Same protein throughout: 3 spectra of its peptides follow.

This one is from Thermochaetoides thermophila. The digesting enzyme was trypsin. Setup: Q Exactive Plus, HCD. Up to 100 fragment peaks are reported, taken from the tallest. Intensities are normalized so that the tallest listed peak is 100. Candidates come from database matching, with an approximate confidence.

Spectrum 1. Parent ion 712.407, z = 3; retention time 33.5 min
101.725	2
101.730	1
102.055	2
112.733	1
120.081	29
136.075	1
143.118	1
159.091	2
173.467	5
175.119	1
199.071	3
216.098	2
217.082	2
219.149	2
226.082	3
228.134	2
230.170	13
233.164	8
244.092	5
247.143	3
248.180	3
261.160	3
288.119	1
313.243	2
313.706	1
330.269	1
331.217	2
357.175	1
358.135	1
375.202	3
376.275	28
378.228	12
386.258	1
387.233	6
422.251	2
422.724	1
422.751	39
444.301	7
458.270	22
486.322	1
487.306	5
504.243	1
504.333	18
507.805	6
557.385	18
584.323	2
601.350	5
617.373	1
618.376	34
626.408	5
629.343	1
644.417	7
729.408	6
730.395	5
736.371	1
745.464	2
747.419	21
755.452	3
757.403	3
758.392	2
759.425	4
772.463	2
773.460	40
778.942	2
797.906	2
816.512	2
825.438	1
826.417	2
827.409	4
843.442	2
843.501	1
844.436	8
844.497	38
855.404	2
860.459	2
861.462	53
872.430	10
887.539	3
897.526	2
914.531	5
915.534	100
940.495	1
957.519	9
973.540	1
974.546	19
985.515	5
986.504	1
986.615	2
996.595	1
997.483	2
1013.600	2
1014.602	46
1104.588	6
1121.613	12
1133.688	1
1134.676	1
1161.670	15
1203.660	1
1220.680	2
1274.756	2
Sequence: (tmt)-TLISEAAVFINENQK(tmt) (99%)
Peak labels:
y1	376.275
y2	504.333
y3	618.376
y4	747.419
y5	861.462
y6	974.546
y7	1121.613
y8	1220.680
b1	331.217
b2	444.301
b3	557.385
b4	644.417
b5	773.460
b6	844.497
b7	915.534
b8	1014.602
b9	1161.670
b10	1274.756
y2-H2O	486.322
y2-NH3	487.306
y3-NH3	601.350
y4-H2O	729.408
y4-NH3	730.395
y5-NH3	844.436
y5-NH3^2+	422.724
y6-NH3	957.519
y7-NH3	1104.588
y8-NH3	1203.660
b4-H2O	626.408
b5-H2O	755.452
b7-H2O	897.526
b8-H2O	996.595
a5	745.464
a7	887.539
SE-H2O internal	199.071
NE-CO internal	216.098
SE internal	217.082
VF-CO internal	219.149
NE-H2O internal	226.082
IN internal	228.134
FI-CO internal	233.164
NE internal	244.092
VF internal	247.143
FI internal	261.160
SEA internal	288.119
INE internal	357.175
NEN internal	358.135
FIN internal	375.202
FINE internal	504.243
immonium E	102.055
immonium F	120.081
whole tag	230.170

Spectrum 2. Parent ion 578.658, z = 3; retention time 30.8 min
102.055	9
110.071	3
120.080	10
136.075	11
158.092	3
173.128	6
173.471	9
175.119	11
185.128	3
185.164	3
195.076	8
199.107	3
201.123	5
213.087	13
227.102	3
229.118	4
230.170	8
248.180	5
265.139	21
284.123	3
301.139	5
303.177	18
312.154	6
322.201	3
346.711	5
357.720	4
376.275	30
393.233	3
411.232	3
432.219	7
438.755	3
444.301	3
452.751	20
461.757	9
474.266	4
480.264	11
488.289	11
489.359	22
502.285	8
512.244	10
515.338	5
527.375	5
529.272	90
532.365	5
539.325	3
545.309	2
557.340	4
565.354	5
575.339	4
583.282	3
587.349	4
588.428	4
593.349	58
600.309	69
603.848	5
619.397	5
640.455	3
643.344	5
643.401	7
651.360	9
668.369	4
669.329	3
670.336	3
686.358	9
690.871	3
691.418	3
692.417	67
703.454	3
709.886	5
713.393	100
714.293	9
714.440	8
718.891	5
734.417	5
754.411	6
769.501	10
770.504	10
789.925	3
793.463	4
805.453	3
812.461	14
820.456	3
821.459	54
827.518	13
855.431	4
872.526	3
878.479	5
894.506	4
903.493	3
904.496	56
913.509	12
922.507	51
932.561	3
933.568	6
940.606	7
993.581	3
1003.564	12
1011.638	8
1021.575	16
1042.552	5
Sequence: (tmt)-YSLVETVLAPEGAR (99%)
Peak labels:
y1	175.119
y3	303.177
y4	432.219
y5	529.272
y5^2+	265.139
y6	600.309
y7	713.393
y8	812.461
y9	913.509
y10	1042.552
b1	393.233
b2	480.264
b3	593.349
b4	692.417
b5	821.459
b6	922.507
b7	1021.575
y1-NH3	158.092
y5-NH3	512.244
y6-NH3	583.282
b3-H2O	575.339
b6-H2O	904.496
b7-H2O	1003.564
a3	565.354
a5	793.463
a6	894.506
a7	993.581
SL-CO internal	173.128
LA internal	185.128
PE-CO internal	199.107
SL internal	201.123
PE internal	227.102
VE internal	229.118
PEG internal	284.123
immonium E	102.055
immonium Y	136.075
whole tag	230.170

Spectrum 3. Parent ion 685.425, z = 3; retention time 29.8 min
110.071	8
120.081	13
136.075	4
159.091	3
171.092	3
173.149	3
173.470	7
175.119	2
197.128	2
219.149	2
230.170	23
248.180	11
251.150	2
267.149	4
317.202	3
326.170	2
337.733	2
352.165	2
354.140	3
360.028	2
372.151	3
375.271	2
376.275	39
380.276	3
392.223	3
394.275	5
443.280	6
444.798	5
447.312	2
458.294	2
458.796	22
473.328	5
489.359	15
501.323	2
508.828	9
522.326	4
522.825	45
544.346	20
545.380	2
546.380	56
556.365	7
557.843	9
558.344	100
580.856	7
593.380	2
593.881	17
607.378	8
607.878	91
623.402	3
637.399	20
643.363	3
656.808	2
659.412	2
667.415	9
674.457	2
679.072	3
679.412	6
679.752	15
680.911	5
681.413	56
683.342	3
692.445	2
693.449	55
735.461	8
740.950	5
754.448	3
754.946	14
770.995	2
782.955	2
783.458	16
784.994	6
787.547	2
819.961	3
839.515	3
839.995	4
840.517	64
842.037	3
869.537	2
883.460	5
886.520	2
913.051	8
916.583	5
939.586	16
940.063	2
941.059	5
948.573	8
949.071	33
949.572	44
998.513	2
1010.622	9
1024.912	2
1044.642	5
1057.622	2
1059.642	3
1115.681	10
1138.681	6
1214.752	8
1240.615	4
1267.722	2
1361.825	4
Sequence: (tmt)-SK(tmt)LEQAVFFGIK(tmt) (99%)
Peak labels:
y1	376.275
y2	489.359
y3	546.380
y4	693.449
y5	840.517
y6	939.586
y7	1010.622
y8	1138.681
y9	1267.722
y11^2+	869.537
b1	317.202
b2	674.457
b2^2+	337.733
b3	787.547
b3^2+	394.275
b4	916.583
b4^2+	458.796
b5	1044.642
b5^2+	522.825
b6	1115.681
b6^2+	558.344
b7	1214.752
b7^2+	607.878
b8	1361.825
b8^2+	681.413
b9^2+	754.946
b10^2+	783.458
b11^2+	839.995
precursor-NH3^3+	679.752
FFG internal	352.165
immonium F	120.081
whole tag	230.170

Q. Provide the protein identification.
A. Nucleoporin NUP133 (NUP133, G0S9A7, Chaetomium thermophilum).

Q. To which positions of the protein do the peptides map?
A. YSLVETVLAPEGAR (436-449), SKLEQAVFFGIK (592-603), TLISEAAVFINENQK (713-727).

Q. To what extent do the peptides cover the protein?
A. Covered: 41 of 1364 residues = 3%.